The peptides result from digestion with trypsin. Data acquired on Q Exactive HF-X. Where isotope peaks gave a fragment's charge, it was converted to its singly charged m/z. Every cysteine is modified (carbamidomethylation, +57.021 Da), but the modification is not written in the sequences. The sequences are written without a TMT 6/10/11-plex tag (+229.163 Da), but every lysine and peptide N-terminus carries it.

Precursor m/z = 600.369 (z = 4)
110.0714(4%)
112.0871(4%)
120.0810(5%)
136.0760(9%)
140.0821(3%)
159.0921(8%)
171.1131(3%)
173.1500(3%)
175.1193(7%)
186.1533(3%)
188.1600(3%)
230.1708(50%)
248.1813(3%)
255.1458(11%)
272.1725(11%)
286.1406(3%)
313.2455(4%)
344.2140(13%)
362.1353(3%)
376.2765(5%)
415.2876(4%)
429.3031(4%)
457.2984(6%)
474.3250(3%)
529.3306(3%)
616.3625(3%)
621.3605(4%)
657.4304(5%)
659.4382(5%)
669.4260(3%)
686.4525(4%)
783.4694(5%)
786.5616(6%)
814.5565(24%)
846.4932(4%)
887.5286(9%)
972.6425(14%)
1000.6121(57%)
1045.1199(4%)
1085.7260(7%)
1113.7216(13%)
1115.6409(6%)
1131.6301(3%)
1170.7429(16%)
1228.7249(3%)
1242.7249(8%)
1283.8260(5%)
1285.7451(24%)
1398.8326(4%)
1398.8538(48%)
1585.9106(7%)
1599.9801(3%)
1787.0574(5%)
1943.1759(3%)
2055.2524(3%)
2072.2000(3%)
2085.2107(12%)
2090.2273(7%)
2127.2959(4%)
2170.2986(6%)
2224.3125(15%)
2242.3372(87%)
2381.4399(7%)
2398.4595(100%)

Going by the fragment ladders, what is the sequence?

The neutral mass calculated from the precursor m/z 600.369 and charge 4+ is 2397.447 Da.

y series | from C-terminus | start H2O + H+ (19.018):
y1 175.1193: +156.1015 = R
y2 272.1725: +97.0532 = P
y4 686.4525: +414.2800 = a mass that would fit G + K(+229.16)
y6 887.5286: +201.0761 = a mass that would fit N + S
y7 1000.6121: +113.0835 = L/I
y8 1115.6409: +115.0288 = D
y9 1228.7249: +113.0840 = L/I
y10 1285.7451: +57.0202 = G
y11 1398.8326: +113.0875 = L/I
y ion 2055.2524: +656.4198 = an open gap
Gap between the last y ion and the whole peptide (MH+): 343.20 = N with the terminal +229.16

b ladder, read from the N-terminal end, beginning with a proton (1.007):
b1 344.2140: +343.2067 = N with the terminal +229.16
b2 457.2984: +113.0844 = L/I
b3 814.5565: +357.2581 = K(+229.16)
b5 1113.7216: +299.1651 = a mass that would fit L/I + W
b6 1170.7429: +57.0213 = G
b7 1283.8260: +113.0831 = L/I
b8 1398.8538: +115.0278 = D
b ion 2127.2959: +728.4421 = an open gap
From the final b ion to the full peptide (MH+, water subtracted): 253.15 = a mass that would fit P + R

Given the precursor mass, the b ion at 814.5565 and the y ion at 1398.8326 break bonds that are 186.07 apart: W

Sequence with mass gaps: NLKWLGLDL[201.0761 Da][414.2800 Da]PR. Read L as L or I.

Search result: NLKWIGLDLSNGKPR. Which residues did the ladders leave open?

201.0761 = SN (calculated 201.075)
414.2800 = GK(tmt) (calculated 414.279)
The whole peptide comes to 2397.446 Da, against 2397.447 measured.

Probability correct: 0.99
Assigned peaks: imm. R-NH3 (112.0871), imm. W (159.0921), int. IG (171.1131), y1 (175.1193), tag ion (230.1708), y2-NH3 (255.1458), y2 (272.1725), int. GLD (286.1406), b1 (344.2140), int. GK (415.2876), a2 (429.3031), b2 (457.2984), int. NGK (529.3306), int. SNGK (616.3625), int. LKW (657.4304), y4-NH3 (669.4260), y4 (686.4525), y5-NH3 (783.4694), a3 (786.5616), b3 (814.5565), y6 (887.5286), y7 (1000.6121), a5 (1085.7260), b5 (1113.7216), y8 (1115.6409), b6 (1170.7429), y9 (1228.7249), b7 (1283.8260), y10 (1285.7451), y11 (1398.8326), b8 (1398.8538), y14 (2055.2524), b13 (2127.2959), p (2398.4595)